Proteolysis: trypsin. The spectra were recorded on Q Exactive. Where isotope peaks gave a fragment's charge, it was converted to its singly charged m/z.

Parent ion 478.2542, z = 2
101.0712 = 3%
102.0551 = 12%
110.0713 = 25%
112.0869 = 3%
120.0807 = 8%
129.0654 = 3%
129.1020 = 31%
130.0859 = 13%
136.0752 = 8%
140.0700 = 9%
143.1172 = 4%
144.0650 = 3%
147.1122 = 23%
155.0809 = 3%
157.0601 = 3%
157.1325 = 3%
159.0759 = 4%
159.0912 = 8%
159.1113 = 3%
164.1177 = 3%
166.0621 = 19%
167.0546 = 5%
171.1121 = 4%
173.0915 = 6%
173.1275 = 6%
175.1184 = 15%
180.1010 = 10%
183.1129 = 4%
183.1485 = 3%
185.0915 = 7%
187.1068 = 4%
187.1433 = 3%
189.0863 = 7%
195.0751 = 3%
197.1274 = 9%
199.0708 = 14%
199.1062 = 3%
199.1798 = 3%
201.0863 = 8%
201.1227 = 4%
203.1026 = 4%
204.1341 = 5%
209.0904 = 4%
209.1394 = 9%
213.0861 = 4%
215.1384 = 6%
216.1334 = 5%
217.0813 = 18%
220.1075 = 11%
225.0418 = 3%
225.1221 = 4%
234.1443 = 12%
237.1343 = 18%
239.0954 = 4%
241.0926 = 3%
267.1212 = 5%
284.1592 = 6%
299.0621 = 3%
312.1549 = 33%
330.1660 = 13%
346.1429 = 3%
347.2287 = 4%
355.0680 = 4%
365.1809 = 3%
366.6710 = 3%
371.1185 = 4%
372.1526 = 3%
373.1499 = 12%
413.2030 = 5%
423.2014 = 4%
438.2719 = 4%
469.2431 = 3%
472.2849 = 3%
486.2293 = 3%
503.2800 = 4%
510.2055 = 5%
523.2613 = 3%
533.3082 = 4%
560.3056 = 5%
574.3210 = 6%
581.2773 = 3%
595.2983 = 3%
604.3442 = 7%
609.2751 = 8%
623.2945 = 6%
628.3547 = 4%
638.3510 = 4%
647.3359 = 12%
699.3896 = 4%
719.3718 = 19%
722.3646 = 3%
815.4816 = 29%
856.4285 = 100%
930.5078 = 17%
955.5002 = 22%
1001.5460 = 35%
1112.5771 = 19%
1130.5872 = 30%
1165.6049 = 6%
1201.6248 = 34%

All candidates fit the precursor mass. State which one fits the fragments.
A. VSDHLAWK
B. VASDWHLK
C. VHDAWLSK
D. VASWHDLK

C, that is, VHDAWLSK.

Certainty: near certain, 99%
Fragment matches: 110.07 immonium H, 129.10 y1-H2O, 130.09 y1-NH3, 147.11 y1, 159.09 immonium W, 209.14 a2, 216.13 y2-H2O, 234.14 y2, 237.13 b2, 347.23 y3, 373.15 int DAW, 423.20 b4, 469.24 prec-H2O 2+, 510.21 int HDAW, 533.31 y4, 604.34 y5, 609.28 b5, 719.37 y6, 722.36 b6, 856.43 y7, 955.50 prec